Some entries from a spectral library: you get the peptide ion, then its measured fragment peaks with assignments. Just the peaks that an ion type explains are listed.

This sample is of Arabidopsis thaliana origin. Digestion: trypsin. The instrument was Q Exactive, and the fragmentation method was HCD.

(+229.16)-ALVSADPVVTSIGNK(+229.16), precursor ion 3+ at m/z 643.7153
230.169	829 [whole tag],
274.104	58 [int SAD],
301.206	93 [b1],
376.274	290 [y1],
414.287	103 [b2],
490.318	137 [y2],
513.357	150 [b3],
530.315	61 [y3-NH3],
547.338	504 [y3],
572.354	69 [y9++],
600.391	136 [b4],
660.417	144 [y4],
671.420	117 [b5],
747.457	108 [y5],
758.440	53 [y13++],
786.453	999 [b6],
848.502	104 [y6],
883.508	58 [b7],
947.566	58 [y7],
982.578	151 [b8]
Est. probability: 99%

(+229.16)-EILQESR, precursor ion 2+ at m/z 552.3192
112.087	171 [R-NH3 immonium],
158.093	283 [y1-NH3],
175.119	649 [y1],
230.171	952 [whole tag],
245.125	197 [y2-NH3],
262.152	999 [y2],
331.216	100 [a1],
359.213	307 [b1],
391.195	105 [y3],
444.302	67 [a2],
472.300	389 [b2],
543.313	105 [prec-H2O++],
543.808	88 [prec-NH3++],
585.385	425 [b3],
632.342	106 [y5],
685.454	114 [a4],
713.442	486 [b4],
745.425	188 [y6],
814.495	116 [a5],
842.486	361 [b5]
Est. probability: 99%

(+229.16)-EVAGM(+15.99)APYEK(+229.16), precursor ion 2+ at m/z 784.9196
230.169	394 [whole tag],
331.219	102 [a1],
359.209	300 [b1],
376.273	261 [y1],
430.284	139 [a2],
458.281	195 [b2],
505.313	60 [y2],
529.319	192 [b3],
586.337	198 [b4],
669.378	174 [b5-CH4SO],
733.381	62 [b5],
740.410	192 [b6-CH4SO],
752.922	999 [prec-CH4SO++],
765.434	316 [y4],
836.474	148 [y5],
919.518	82 [y6-CH4SO],
976.529	111 [y7-CH4SO],
1047.574	141 [y8-CH4SO],
1146.634	90 [y9-CH4SO]
Est. probability: 99%

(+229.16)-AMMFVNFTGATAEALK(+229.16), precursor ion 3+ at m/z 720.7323
120.083	999 [F immonium],
230.174	452 [whole tag],
376.282	739 [y1],
377.291	225 [y1 M+1],
432.261	201 [b2],
489.369	656 [y2],
560.408	362 [y3],
563.303	390 [b3],
689.452	537 [y4],
710.362	928 [b4],
760.492	407 [y5],
809.436	429 [b5],
861.534	318 [y6],
923.495	593 [b6],
989.603	229 [y8]
Est. probability: 99%